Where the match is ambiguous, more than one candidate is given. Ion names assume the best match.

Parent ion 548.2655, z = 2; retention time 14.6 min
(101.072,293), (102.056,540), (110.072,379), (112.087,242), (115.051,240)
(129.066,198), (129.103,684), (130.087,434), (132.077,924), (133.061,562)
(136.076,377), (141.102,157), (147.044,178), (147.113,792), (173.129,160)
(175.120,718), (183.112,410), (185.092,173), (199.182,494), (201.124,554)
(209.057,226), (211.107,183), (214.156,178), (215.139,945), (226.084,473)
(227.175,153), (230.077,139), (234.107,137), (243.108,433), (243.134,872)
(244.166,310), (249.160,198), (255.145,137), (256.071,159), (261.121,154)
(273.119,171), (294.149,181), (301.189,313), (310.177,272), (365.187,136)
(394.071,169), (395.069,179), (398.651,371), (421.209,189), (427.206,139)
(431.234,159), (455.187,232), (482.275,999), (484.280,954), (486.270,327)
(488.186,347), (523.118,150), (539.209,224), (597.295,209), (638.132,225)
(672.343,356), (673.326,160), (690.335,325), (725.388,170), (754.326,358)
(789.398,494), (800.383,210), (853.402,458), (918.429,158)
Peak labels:
| m/z | ion |
|---|---|
| 101.072 | imm Q |
| 102.056 | imm E |
| 129.103 | y1-H2O |
| 130.087 | y1-NH3 |
| 147.113 | y1 |
| 215.139 | a2 |
| 243.134 | b2 |
| 294.149 | y2 |
| 301.189 | y3-CH4SO |
| 365.187 | y3 |
| 754.326 | y6 |
| 789.398 | y7-CH4SO |
| 853.402 | y7 |
Leading candidate: LEVNM[Oxidation]QAM[Oxidation]K [0.99]
Mods: oxidation on M5 and oxidation on M8
Elemental formula: C44H78N12O16S2
Calculated mass: 1094.5100 Da
Error: +5.9 ppm
Intensity explained: 30%
Bond coverage: 5 of 8
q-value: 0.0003
Taxon: Homo sapiens
Stretches of unproven order: L1-E2, N4-Q6

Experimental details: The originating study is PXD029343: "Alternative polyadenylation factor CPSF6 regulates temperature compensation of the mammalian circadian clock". This sample is of Homo sapiens origin. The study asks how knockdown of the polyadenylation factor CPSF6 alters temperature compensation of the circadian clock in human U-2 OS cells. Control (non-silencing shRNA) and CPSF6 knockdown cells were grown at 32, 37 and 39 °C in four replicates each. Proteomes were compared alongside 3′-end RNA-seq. Recorded for this sample: strain: U-2 OS; material: cells. Peptides were generated by digestion with trypsin. Fragmentation by HCD; spectra measured on Q Exactive HF.